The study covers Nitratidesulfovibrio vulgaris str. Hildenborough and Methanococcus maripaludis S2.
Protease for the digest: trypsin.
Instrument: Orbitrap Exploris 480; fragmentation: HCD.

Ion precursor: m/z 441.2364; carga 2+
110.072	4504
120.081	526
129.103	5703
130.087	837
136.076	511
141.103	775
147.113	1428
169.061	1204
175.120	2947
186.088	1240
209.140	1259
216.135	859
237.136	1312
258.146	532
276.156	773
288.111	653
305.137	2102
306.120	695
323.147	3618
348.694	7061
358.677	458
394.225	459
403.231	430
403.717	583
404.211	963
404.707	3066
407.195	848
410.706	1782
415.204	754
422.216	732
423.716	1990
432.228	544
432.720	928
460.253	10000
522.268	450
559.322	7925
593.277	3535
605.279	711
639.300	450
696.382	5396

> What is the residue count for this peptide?
8 residues long.

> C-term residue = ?
Arginine, written R.

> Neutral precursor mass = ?
880.458 Da, i.e. (m/z − 1.00728) × 2.

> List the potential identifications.
GQHVGLDR
Chance of being right: 99%

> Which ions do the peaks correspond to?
{"Imm-H": 110.07, "b2-NH3": 169.06, "y1": 175.12, "b2": 186.09, "internal-HV-CO": 209.14, "internal-HV": 237.14, "b3-H2O": 305.14, "b3-NH3": 306.12, "b3": 323.15, "y6(2+)": 348.69, "y3": 403.23, "y7-H2O(2+)": 403.72, "b4": 422.22, "parent-H2O(2+)": 432.23, "parent-NH3(2+)": 432.72, "y4": 460.25, "y5": 559.32, "y6": 696.38}

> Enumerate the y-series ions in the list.
y1, y3, y4, y5 and y6.

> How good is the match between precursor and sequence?
A theoretical m/z of 441.2330 puts the error at +7.6 ppm.

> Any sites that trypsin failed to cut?
There are none.